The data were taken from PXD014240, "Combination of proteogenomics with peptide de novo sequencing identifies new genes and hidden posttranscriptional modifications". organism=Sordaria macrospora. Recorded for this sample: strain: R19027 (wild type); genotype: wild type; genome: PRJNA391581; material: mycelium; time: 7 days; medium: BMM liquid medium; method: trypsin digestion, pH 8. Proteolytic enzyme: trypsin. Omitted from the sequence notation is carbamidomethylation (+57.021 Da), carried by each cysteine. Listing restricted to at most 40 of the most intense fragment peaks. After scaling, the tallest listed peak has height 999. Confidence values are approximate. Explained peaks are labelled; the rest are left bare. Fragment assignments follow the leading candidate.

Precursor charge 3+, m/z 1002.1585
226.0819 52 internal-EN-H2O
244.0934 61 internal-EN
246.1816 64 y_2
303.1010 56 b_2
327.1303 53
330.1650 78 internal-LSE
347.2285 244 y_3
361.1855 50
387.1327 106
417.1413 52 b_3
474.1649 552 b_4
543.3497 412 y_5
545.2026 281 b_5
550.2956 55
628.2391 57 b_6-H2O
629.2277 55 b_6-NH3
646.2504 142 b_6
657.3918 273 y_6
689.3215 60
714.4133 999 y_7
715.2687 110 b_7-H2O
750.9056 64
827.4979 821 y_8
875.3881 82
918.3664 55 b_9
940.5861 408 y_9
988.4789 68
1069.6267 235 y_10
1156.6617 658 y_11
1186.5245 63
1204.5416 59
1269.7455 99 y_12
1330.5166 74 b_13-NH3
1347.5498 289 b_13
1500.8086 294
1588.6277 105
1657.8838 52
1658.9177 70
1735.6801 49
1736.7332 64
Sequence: (+42.01)-MENGATSQGEGKDPSGFLSEIIGNPVTVK, 0.99
Formula: C128H206N34O47S | Monoisotopic mass: 3003.4495 Da | Intensity explained: 83% | Order taken from the database: M1-E2, S7-G9, E10-D13, P14-F17, P25-V26, V28-K29